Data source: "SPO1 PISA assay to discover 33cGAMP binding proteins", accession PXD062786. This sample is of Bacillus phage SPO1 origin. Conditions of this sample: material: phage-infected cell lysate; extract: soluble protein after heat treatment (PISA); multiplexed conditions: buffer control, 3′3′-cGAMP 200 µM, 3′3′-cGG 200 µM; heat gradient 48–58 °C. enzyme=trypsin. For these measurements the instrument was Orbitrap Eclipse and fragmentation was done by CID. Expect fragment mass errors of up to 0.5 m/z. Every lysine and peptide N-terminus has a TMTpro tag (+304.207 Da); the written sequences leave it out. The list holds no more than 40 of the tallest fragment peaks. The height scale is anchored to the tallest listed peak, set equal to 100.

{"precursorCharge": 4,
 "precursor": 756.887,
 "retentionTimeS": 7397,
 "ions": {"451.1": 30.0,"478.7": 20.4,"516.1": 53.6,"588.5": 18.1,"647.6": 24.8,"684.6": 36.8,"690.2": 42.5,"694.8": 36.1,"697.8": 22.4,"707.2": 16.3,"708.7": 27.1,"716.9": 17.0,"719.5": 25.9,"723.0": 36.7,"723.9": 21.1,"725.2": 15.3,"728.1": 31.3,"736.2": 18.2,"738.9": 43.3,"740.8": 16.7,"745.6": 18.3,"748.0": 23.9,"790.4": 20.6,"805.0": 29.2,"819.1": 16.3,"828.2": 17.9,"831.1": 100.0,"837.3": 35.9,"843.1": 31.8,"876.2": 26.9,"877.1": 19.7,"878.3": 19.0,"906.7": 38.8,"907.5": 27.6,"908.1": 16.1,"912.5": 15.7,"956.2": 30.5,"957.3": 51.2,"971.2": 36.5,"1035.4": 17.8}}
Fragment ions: 516.1: y4; 694.8: y9++; 723.0: y10++; 805.0: y11++; 906.7: y13++; 971.2: y14++; 1035.4: y15++; 690.2: y15+++; 728.1: y16+++; 843.1: b4; 956.2: b5; 790.4: b10++; 819.1: b11++
Peptide call: M(+15.99)DLYLQQGM(+15.99)YGPLETKPDER
Confidence in the match: fairly high
Lower-ranked matches: nothing close
Modifications: oxidation on M1 and oxidation on M9
Chemical formula: C120[13C]14H212N28[15N]4O42S2
Bonds covered: 8 of 19
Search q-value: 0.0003
Precursor neutral mass: 3023.519 Da
Residues the ladder does not order: M1-Y4, G8-M9, P12-K16, P17-R20